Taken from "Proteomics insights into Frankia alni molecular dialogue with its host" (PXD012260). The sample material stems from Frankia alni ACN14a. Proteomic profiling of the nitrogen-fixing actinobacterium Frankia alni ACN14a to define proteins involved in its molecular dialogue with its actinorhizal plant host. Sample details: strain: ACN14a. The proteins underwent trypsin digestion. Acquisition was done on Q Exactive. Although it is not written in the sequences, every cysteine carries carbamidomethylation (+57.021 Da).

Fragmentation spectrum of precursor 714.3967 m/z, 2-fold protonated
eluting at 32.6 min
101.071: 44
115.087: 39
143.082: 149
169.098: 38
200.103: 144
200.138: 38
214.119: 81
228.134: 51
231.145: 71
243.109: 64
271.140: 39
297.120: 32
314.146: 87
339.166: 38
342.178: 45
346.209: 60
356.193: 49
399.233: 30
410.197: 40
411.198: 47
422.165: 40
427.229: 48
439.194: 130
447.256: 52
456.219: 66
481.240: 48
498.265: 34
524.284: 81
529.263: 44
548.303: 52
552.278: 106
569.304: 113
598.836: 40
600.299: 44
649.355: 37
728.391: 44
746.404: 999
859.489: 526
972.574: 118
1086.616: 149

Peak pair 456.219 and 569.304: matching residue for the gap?
The spacing comes out at 113.085. That corresponds to leucine or isoleucine (L/I), residue mass 113.084.

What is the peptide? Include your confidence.
1) AAAQNIIPTTTGAAK, 0.99

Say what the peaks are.
746.404 y8, 859.489 y9, 143.082 b2, 1086.616 y11, 200.103 internal-AQ, 439.194 b5-NH3, 972.574 y10, 569.304 b6, 552.278 b6-NH3, 314.146 internal-AQN, 214.119 b3, 456.219 b5, 243.109 internal-QN, 346.209 y4, 447.256 y5, 548.303 y6, 228.134 internal-NI, 356.193 internal-QNI, 427.229 internal-AQNI, 342.178 b4, 101.071 Imm-Q, 728.391 y8-H2O, 529.263 internal-PTTTGA, 598.836 y12-H2O²⁺, 115.087 a2, 271.140 internal-AAQ, 200.138 y2-H2O, 649.355 y7

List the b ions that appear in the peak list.
b2, b3, b4, b5 and b6.

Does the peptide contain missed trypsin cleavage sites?
Missed cleavages: none.

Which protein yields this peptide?
Glyceraldehyde-3-phosphate dehydrogenase A (gapA, Q0RH05), residues 202 to 216.

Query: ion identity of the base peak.
The peak at m/z 746.404 is the ion y8, which here means the last 8 residues (PTTTGAAK), charge 1+.